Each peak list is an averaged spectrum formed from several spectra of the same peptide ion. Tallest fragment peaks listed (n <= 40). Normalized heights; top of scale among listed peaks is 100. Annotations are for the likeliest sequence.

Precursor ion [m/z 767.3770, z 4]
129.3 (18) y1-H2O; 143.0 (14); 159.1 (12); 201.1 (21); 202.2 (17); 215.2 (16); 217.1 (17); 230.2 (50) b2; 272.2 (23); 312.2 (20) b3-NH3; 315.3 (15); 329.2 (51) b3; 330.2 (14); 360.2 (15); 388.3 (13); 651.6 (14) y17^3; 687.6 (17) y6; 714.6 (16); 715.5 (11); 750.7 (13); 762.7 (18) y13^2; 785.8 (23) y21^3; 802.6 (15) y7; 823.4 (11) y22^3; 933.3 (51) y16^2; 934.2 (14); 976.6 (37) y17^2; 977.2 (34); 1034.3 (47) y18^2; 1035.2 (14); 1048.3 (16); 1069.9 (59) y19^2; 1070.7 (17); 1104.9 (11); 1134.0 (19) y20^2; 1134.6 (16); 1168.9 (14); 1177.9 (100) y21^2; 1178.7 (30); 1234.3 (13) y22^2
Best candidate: NDVAAEISEADSPEDSLRDIHDISLNLK - probable, 90%
Chemical formula: C128H208N36O51; Monoisotopic mass: 3065.4789 Da; Matched intensity: 60%; Residues the ladder does not order: N1-D2, A4-E6, P13-D15, S16-H21, I23-K28

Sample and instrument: Sample: Zea mays. The data were collected using HCD fragmentation. Fragment masses are of low resolution, good to about 0.5 m/z.